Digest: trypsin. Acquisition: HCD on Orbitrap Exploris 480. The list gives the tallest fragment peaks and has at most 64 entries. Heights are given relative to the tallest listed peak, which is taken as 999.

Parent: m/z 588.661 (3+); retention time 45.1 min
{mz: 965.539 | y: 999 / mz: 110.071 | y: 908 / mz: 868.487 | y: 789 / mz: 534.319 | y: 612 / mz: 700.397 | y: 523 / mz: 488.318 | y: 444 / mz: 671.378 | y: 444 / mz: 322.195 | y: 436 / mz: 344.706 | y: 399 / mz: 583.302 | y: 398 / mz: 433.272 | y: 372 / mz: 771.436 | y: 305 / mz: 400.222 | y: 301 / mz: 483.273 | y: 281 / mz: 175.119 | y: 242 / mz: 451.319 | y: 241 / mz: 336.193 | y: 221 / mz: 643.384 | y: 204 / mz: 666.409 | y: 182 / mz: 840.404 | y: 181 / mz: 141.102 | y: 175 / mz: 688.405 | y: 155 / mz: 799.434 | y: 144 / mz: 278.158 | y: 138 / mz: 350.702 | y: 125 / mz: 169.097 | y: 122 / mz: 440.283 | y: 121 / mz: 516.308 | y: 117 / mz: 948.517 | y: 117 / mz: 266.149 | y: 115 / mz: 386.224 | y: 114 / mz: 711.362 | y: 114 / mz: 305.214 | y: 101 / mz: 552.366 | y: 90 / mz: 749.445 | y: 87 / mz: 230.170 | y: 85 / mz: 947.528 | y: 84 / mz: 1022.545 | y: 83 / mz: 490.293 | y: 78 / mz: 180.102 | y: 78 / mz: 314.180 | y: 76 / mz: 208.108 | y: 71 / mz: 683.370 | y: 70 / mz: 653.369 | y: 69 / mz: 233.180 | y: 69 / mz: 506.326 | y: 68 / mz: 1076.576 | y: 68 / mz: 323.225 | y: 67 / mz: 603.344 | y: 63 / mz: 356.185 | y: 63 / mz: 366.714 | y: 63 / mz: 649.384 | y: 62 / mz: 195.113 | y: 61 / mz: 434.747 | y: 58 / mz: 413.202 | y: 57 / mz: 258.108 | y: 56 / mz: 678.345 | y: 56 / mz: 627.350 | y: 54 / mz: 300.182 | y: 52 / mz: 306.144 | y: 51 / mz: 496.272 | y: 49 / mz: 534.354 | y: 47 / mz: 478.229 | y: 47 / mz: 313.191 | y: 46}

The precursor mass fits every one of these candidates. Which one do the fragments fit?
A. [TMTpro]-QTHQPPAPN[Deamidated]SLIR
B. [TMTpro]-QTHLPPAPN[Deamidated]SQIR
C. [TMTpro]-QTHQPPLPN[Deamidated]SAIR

[TMTpro]-QTHQPPAPN[Deamidated]SLIR (A). Counting the matched b and y ions gives 17 for A, 5 for B and 13 for C.

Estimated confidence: 99%
Peaks accounted for: 110.071 imm. H, 141.102 int. PA-CO, 169.097 int. PA, 175.119 y1, 195.113 int. PP, 266.149 int. PPA, 305.214 tag ion, 336.193 b3 2+, 350.702 y6 2+, 386.224 y7 2+, 400.222 b4 2+, 413.202 int. PN[Deamidated]SL, 433.272 b1, 434.747 y8 2+, 478.229 int. PPAPN[Deamidated], 483.273 y9 2+, 488.318 y4, 506.326 a2, 516.308 b2-H2O, 534.319 b2, 603.344 y5, 643.384 a3, 653.369 b3-H2O, 671.378 b3, 683.370 y6-NH3, 700.397 y6, 771.436 y7, 799.434 b4, 868.487 y8, 947.528 y9-H2O, 948.517 y9-NH3, 965.539 y9, 1076.576 y10-NH3